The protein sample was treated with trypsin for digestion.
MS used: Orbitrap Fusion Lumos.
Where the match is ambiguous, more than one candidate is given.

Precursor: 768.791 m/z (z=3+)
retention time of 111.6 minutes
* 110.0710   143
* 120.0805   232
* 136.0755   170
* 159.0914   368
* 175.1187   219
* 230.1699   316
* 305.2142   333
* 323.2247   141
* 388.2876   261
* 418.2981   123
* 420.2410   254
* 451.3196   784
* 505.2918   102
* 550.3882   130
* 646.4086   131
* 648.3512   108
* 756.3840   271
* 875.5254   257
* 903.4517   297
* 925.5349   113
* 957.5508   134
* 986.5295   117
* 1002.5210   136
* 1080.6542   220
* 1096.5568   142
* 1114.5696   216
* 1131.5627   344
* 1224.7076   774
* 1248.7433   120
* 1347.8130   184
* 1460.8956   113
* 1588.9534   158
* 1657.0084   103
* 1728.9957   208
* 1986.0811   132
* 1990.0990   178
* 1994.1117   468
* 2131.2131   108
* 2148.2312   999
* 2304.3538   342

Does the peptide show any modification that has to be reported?
Yes, a TMTpro tag on the N-terminus and a TMTpro tag on K4.

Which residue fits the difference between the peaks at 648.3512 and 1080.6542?
The distance between the peaks is 432.3030, which fits the residue mass of lysine (K) with a TMTpro tag, 432.3021.

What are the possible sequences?
(+304.21)-DEVK(+304.21)PAVIQLLWER
Match probability: 99%

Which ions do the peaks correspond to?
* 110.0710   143 ?
* 120.0805   232 ?
* 136.0755   170 ?
* 159.0914   368 immonium W
* 175.1187   219 y_1
* 230.1699   316 ?
* 305.2142   333 tag ion
* 323.2247   141 ?
* 388.2876   261 ?
* 418.2981   123 ?
* 420.2410   254 b_1
* 451.3196   784 ?
* 505.2918   102 ?
* 550.3882   130 ?
* 646.4086   131 ?
* 648.3512   108 b_3
* 756.3840   271 ?
* 875.5254   257 ?
* 903.4517   297 ?
* 925.5349   113 ?
* 957.5508   134 y_7
* 986.5295   117 ?
* 1002.5210   136 ?
* 1080.6542   220 b_4
* 1096.5568   142 ?
* 1114.5696   216 ?
* 1131.5627   344 ?
* 1224.7076   774 y_10
* 1248.7433   120 b_6
* 1347.8130   184 b_7
* 1460.8956   113 b_8
* 1588.9534   158 b_9
* 1657.0084   103 y_11
* 1728.9957   208 ?
* 1986.0811   132 ?
* 1990.0990   178 ?
* 1994.1117   468 ?
* 2131.2131   108 ?
* 2148.2312   999 ?
* 2304.3538   342 precursor
Probably mixed in: (+304.21)-NSSYFVEWIPNNVK(+304.21) (3+), giving y_1 451.3196, y_2 550.3882, b_4 756.3840, y_5 875.5254, b_5 903.4517, b_6 1002.5210, b_7 1131.5627